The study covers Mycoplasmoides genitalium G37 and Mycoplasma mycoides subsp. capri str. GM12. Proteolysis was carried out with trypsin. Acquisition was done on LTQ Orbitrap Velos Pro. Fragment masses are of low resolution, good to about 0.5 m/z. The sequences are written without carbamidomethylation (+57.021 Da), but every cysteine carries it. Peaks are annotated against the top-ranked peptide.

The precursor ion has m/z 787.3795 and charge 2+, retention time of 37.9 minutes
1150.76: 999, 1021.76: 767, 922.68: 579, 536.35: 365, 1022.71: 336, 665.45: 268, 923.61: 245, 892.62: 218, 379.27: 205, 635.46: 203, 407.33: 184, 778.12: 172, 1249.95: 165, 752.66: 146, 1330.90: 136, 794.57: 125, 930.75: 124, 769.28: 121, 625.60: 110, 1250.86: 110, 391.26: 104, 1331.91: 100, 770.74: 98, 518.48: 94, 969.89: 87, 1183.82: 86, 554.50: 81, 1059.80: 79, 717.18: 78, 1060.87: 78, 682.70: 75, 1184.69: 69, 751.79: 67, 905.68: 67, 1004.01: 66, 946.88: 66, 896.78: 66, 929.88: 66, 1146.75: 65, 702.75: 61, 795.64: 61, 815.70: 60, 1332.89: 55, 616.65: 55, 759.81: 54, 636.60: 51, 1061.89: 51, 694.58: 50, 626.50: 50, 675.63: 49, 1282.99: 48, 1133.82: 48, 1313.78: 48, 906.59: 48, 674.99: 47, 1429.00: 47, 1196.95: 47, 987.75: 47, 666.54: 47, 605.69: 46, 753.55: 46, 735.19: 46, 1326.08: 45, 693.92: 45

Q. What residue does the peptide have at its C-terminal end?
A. It is lysine (K).

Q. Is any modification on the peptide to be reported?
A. None to report.

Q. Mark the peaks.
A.
  391.26 y3
  554.50 y4
  682.70 y5
  930.75 y7
  1059.80 y8
  1146.75 y9
  702.75 y11++
  892.62 b8
  1183.82 b10
  1330.90 b11
  536.35 y4-H2O
  665.45 y5-NH3
  1313.78 b11-NH3
  666.54 y5-NH3 isotope
  1184.69 b10 isotope
  1331.91 b11 isotope

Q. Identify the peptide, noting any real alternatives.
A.
  AVEQSEFTQYFPK	99%

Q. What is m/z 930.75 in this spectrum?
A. m/z: 930.75 | Ion: y7 | Description: the last 7 residues (FTQYFPK), charge 1+